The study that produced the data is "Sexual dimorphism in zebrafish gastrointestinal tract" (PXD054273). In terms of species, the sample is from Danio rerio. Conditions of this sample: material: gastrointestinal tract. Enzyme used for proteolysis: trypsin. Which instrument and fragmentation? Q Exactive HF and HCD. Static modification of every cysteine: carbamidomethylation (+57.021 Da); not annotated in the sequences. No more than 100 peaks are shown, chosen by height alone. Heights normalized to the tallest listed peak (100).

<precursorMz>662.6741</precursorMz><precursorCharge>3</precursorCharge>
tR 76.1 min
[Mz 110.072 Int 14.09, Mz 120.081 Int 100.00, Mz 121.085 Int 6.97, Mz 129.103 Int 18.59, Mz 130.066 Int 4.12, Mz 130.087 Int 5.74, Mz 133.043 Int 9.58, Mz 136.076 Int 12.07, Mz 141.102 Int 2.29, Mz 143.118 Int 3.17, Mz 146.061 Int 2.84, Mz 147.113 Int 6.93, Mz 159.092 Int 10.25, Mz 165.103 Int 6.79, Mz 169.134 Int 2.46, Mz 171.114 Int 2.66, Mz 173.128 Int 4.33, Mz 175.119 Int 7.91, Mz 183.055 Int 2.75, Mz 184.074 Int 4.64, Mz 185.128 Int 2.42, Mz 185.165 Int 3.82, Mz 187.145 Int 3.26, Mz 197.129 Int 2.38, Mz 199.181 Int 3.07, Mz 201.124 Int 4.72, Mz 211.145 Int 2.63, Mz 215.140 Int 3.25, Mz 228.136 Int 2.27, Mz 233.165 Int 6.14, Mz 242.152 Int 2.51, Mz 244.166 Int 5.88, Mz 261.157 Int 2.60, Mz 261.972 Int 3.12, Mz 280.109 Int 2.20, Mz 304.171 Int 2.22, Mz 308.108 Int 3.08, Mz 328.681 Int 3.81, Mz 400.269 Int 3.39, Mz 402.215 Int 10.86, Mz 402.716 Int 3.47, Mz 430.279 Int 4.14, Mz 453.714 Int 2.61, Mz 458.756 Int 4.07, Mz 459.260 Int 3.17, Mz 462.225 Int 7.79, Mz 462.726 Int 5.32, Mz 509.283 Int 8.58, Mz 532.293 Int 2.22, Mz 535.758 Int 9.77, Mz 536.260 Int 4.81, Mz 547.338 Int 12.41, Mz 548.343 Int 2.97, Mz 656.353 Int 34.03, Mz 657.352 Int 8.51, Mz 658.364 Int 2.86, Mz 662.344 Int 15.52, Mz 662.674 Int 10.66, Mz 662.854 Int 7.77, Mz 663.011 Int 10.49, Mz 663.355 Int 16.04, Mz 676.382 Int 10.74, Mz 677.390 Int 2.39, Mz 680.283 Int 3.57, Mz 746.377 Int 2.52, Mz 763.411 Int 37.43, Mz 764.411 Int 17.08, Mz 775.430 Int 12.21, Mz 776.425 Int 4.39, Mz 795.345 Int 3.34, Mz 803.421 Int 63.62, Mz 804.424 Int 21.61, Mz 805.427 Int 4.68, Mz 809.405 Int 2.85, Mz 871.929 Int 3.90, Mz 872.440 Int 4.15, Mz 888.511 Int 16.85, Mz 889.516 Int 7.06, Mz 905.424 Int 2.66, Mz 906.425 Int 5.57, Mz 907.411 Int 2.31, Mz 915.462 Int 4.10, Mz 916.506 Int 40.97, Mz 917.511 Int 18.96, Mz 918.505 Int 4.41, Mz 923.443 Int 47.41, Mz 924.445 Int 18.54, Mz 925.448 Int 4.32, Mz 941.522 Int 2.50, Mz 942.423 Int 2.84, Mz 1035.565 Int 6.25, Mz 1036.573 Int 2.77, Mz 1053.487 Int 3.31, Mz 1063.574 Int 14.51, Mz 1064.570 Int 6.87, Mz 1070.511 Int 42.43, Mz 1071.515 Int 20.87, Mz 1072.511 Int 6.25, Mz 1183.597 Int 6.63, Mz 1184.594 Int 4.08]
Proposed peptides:
  RPPSAFFIFCSEFRPK	99%
Mods: only the fixed ones; Error: +1.2 ppm; Intensity explained: 80%; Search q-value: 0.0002
Annotated peaks: y1 +K = 147.113, y2 +P = 244.166, y3 +R = 400.269, y4 +F = 547.338, y5 +E = 676.382, y6 +S = 763.411, y7 +C = 923.443, y7^2+ = 462.225, y8 +F = 1070.511, y8^2+ = 535.758, y9 +I = 1183.597, y15^2+ = 915.462, b5 = 509.283, b6 +F = 656.353, b6^2+ = 328.681, b7 +F = 803.421, b7^2+ = 402.215, b8 +I = 916.506, b8^2+ = 458.756, b9 +F = 1063.574, b9^2+ = 532.293, b14^2+ = 871.929, y1-H2O = 129.103, y1-NH3 = 130.087, y5-H2O = 658.364, y7-H2O = 905.424, y7-NH3^2+ = 453.714, y8-NH3 = 1053.487, y13-H2O^2+ = 809.405, a7 = 775.430, a8 = 888.511, precursor^3+ = 662.674, internal FC-CO = 280.109, internal FC = 308.108, internal PSAFFI = 663.355, imm. F = 120.081, imm. C(cam) = 133.043, imm. F iso1 = 121.085, b7^2+ iso1 = 402.716, b8^2+ iso1 = 459.260, y7^2+ iso1 = 462.726, y8^2+ iso1 = 536.260, y4 iso1 = 548.343, b6 iso1 = 657.352, precursor^3+ iso1 = 663.011, y5 iso1 = 677.390, y6 iso1 = 764.411, b7 iso1 = 804.424, b7 iso2 = 805.427, a8 iso1 = 889.516, b8 iso1 = 917.511, y7 iso1 = 924.445, y7 iso2 = 925.448, b9 iso1 = 1064.570, y8 iso1 = 1071.515, y8 iso2 = 1072.511, y9 iso1 = 1184.594